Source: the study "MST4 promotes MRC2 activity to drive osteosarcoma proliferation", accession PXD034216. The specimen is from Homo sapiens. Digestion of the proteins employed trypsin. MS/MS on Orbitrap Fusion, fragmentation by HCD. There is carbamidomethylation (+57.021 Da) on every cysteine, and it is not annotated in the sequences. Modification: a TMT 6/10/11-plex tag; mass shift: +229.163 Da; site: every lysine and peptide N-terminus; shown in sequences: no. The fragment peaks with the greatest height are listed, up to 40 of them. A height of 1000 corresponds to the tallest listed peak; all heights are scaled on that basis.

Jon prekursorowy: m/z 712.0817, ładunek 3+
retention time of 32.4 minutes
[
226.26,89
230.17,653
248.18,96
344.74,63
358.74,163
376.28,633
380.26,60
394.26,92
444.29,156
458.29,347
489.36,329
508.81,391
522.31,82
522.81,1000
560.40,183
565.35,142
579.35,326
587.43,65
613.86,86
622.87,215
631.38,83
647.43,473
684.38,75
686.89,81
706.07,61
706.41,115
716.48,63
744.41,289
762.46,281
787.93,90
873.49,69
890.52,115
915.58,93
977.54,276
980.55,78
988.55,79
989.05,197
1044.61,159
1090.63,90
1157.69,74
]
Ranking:
* KEAQELSQN[Deamidated]SAIK - near certain
PTMs: deamidation on N9
Chemical formula: C84[13C]12H163N20[15N]3O30
Precursor error: -0.8 ppm
Share of listed intensity explained: 77%
Backbone bonds with an ion: 12 of 12
Protein: Nucleolar RNA helicase 2 (DDX21, Q9NR30)
Position in protein: 449-461
Organism: Homo sapiens
Observed mass: 2133.223 Da
Matched peaks: 376.28 [y1] | 489.36 [y2] | 560.40 [y3] | 647.43 [y4] | 762.46 [y5] | 890.52 [y6] | 977.54 [y7] | 1090.63 [y8] | 587.43 [b1] | 358.74 [b2 2+] | 394.26 [b3 2+] | 458.29 [b4 2+] | 1044.61 [b5] | 522.81 [b5 2+] | 1157.69 [b6] | 579.35 [b6 2+] | 622.87 [b7 2+] | 686.89 [b8 2+] | 744.41 [b9 2+] | 787.93 [b10 2+] | 873.49 [y6-NH3] | 613.86 [b7-H2O 2+] | 706.41 [prec-NH3 3+] | 230.17 [tag ion]